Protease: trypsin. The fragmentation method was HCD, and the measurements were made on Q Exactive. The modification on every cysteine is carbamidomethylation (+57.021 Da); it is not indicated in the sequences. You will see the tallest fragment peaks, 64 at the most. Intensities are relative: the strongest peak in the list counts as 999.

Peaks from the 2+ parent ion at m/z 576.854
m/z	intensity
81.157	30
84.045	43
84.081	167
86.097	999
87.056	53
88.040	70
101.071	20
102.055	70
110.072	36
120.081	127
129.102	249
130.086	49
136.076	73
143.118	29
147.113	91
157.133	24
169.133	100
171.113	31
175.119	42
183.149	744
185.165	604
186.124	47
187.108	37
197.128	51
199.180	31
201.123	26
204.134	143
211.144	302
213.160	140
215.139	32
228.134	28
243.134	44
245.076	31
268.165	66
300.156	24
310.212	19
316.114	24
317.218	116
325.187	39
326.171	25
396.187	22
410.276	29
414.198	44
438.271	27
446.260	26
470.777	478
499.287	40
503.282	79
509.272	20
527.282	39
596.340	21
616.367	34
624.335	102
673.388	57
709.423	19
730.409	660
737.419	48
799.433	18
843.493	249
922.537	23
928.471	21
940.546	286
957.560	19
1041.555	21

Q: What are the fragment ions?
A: imm E-H2O (84.05) | imm K-NH3 (84.08) | imm L/I (86.10) | imm E (102.06) | y1-H2O+ (129.10) | y1-NH3+ (130.09) | int. LG-CO (143.12) | y1+ (147.11) | int. LG (171.11) | int. IP-CO (183.15) | a2+ (185.17) | y2-H2O+ (186.12) | y2-NH3+ (187.11) | y2+ (204.13) | int. IP (211.14) | b2+ (213.16) | int. EI-CO (215.14) | int. LGG (228.13) | int. EI (243.13) | int. PLG (268.17) | int. LGE (300.16) | b3+ (310.21) | y3+ (317.22) | int. PLGG (325.19) | int. PLGGL (438.27) | y4+ (446.26) | y10++ (470.78) | y5+ (503.28) | y6+ (616.37) | y7+ (673.39) | y8+ (730.41) | y9+ (843.49) | y10-H2O+ (922.54) | y10+ (940.55)

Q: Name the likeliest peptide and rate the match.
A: VIPLGGLGEIGK, probability 99%

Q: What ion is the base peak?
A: m/z 86.097 is identified as imm L/I, representing the immonium ion of leucine or isoleucine.

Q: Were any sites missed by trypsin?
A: Zero.

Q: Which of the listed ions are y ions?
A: y1, y2, y3, y4, y5, y6, y7, y8, y9 and y10.

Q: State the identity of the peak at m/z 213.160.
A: m/z 213.160 is b2+: the first 2 residues (VI), charge 1+.